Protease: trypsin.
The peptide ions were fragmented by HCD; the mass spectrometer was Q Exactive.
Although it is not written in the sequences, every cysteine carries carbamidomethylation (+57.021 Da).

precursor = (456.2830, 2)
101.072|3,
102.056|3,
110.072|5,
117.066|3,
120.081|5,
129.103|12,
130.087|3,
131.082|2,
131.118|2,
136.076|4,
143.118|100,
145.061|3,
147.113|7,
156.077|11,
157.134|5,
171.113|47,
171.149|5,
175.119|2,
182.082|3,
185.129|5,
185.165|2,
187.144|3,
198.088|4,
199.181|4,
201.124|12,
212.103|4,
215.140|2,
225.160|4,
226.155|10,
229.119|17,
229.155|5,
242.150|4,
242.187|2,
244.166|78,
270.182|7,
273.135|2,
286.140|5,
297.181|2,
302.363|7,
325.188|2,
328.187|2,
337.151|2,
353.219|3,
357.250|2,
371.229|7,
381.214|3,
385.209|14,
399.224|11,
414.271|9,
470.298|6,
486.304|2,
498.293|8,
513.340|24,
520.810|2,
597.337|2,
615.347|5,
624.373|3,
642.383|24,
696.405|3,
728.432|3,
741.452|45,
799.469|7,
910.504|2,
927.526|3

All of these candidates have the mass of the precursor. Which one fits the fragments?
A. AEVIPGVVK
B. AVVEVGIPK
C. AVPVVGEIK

B, peptide AVVEVGIPK. The b and y ion matches total 1 for A, 12 for B and 4 for C.

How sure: confident, 99%
Fragment matches:
mz,ion
102.056,imm(E)
129.103,y1-H2O
130.087,y1-NH3
143.118,a2
147.113,y1
171.113,b2
201.124,internal VE-CO
226.155,y2-H2O
229.119,internal VE
242.187,a3
244.166,y2
270.182,b3
286.140,internal EVG
328.187,internal VVE
357.250,y3
371.229,y7++
381.214,b4-H2O
385.209,internal VEVG
399.224,b4
414.271,y4
470.298,a5
498.293,b5
513.340,y5
624.373,y6-H2O
642.383,y6
741.452,y7